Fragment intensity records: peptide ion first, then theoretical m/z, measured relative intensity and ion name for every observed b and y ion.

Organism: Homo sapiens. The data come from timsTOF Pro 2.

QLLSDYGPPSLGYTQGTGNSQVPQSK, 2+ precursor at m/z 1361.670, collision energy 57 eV
459.256  999 (y4)
557.293  843 (b5)
558.325  601 (y5)
1102.549  788 (y11)
1171.599  726 (b11)

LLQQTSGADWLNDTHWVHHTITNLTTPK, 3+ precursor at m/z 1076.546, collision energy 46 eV
345.213  502 (y3)
355.234  456 (b3)
446.261  426 (y4)
559.345  309 (y5)
563.317  406 (y10^2)
584.340  274 (b5)
671.372  390 (b6)
728.394  517 (b7)
774.420  203 (y13^2)
914.458  548 (b9)
988.567  390 (y9)
1008.008  999 (y17^2)
1125.626  517 (y10)
1279.133  289 (y22^2)
1322.649  461 (y23^2)
1373.173  51 (y24^2)
1437.202  385 (y25^2)

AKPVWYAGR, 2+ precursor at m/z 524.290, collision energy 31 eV
303.178  283 (y3)
466.241  292 (y4)
652.320  817 (y5)
745.403  138 (b6)
751.389  336 (y6)
848.441  999 (y7)

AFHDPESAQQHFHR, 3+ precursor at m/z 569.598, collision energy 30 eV
298.656  734 (y4^2)
356.172  182 (b3)
471.199  376 (b4)
570.271  406 (y9^2)
596.305  397 (y4)
618.797  999 (y10^2)
724.364  212 (y5)
852.422  221 (y6)
983.422  72 (b9)
1010.492  155 (y8)

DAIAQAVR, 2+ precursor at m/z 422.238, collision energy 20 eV
274.187  121 (y2)
300.155  159 (b3)
345.224  106 (y3)
371.193  99 (b4)
473.283  378 (y4)
499.251  103 (b5)
544.320  999 (y5)
570.288  145 (b6)
657.404  458 (y6)

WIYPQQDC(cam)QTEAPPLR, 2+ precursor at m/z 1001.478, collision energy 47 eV
300.171  652 (b2)
385.256  825 (y3)
463.234  500 (b3)
482.309  934 (y4)
553.346  695 (y5)
682.388  746 (y6)
783.436  463 (y7)
816.404  999 (b6)
911.495  413 (y8)
931.431  536 (b7)
1071.525  746 (y9)
1314.611  463 (y11)